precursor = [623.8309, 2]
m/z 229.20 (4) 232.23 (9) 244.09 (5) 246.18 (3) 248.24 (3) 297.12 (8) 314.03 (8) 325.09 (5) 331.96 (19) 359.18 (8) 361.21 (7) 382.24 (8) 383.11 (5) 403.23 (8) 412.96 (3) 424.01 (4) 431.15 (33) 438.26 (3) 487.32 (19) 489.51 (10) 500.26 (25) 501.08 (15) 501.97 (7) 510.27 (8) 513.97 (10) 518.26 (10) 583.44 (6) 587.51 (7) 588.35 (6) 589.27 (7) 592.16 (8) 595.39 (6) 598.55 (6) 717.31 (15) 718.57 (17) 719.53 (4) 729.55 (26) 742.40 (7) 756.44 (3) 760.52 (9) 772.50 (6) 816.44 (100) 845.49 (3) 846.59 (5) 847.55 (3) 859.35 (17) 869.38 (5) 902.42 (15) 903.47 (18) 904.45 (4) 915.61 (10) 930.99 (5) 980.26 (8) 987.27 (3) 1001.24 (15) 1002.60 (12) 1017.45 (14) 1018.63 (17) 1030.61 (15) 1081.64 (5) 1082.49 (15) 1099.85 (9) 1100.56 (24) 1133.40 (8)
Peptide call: DTDVSIEQIVK (99%)
Mods: none
Elemental formula: C53H91N13O21
Calculated monoisotopic mass: 1245.6452 Da
Backbone bonds with an ion: 8 of 10
Species: Bacillus subtilis
Fragment matches:
m/z 229.20 (4)(y2-NH3) 232.23 (9)(?) 244.09 (5)(?) 246.18 (3)(y2) 248.24 (3)(?) 297.12 (8)(?) 314.03 (8)(b3-H2O) 325.09 (5)(?) 331.96 (19)(?) 359.18 (8)(y3) 361.21 (7)(?) 382.24 (8)(?) 383.11 (5)(?) 403.23 (8)(a4) 412.96 (3)(?) 424.01 (4)(?) 431.15 (33)(b4) 438.26 (3)(?) 487.32 (19)(y4) 489.51 (10)(?) 500.26 (25)(b5-H2O) 501.08 (15)(?) 501.97 (7)(?) 510.27 (8)(?) 513.97 (10)(?) 518.26 (10)(b5) 583.44 (6)(?) 587.51 (7)(?) 588.35 (6)(?) 589.27 (7)(?) 592.16 (8)(?) 595.39 (6)(?) 598.55 (6)(?) 717.31 (15)(?) 718.57 (17)(?) 719.53 (4)(?) 729.55 (26)(y6) 742.40 (7)(b7-H2O) 756.44 (3)(?) 760.52 (9)(?) 772.50 (6)(?) 816.44 (100)(y7) 845.49 (3)(?) 846.59 (5)(?) 847.55 (3)(?) 859.35 (17)(?) 869.38 (5)(?) 902.42 (15)(?) 903.47 (18)(?) 904.45 (4)(?) 915.61 (10)(y8) 930.99 (5)(?) 980.26 (8)(?) 987.27 (3)(?) 1001.24 (15)(?) 1002.60 (12)(?) 1017.45 (14)(?) 1018.63 (17)(?) 1030.61 (15)(y9) 1081.64 (5)(?) 1082.49 (15)(b10-H2O) 1099.85 (9)(?) 1100.56 (24)(b10) 1133.40 (8)(?)

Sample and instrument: The sample is from Bacillus subtilis subsp. subtilis str. 168. The sample: strain: 168; material: cells; medium: LB; extract: anti-FLAG affinity pull-down, in-gel tryptic digest. Protease used: trypsin. Spectra from Q Exactive Plus. The fragment scans are low resolution (about ±0.5 m/z).